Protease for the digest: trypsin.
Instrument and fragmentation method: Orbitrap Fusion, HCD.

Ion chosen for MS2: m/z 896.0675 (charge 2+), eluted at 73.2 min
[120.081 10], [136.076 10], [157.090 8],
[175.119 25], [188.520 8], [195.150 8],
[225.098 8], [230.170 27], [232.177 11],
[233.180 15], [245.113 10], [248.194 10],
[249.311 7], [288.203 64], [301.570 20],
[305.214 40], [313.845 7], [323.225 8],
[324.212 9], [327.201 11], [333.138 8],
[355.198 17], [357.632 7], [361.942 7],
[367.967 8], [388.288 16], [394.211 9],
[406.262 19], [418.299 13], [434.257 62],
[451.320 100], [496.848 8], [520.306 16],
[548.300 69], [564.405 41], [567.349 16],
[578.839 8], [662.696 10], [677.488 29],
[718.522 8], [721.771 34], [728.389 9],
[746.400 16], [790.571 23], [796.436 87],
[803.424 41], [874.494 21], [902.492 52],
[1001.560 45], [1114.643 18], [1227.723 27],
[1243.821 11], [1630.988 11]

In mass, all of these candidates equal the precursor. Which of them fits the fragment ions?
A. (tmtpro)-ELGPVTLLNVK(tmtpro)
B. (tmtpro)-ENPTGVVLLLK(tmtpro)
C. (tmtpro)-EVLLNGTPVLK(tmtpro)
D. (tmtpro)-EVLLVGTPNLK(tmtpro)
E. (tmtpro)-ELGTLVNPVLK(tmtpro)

Select B ((tmtpro)-ENPTGVVLLLK(tmtpro)).

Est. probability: 99%
Annotated peaks:
* 451.320 = y1+
* 548.300 = b2+
* 434.257 = b1+
* 902.492 = b6+
* 1001.560 = b7+
* 564.405 = y2+
* 803.424 = b5+
* 305.214 = intact tag
* 677.488 = y3+
* 1227.723 = b9+
* 790.571 = y4+
* 874.494 = a6+
* 406.262 = a1+
* 1114.643 = b8+
* 355.198 = int. PTGV
* 746.400 = b4+
* 567.349 = int. PTGVVL
* 520.306 = a2+
* 1243.821 = y9+
* 728.389 = b4-H2O+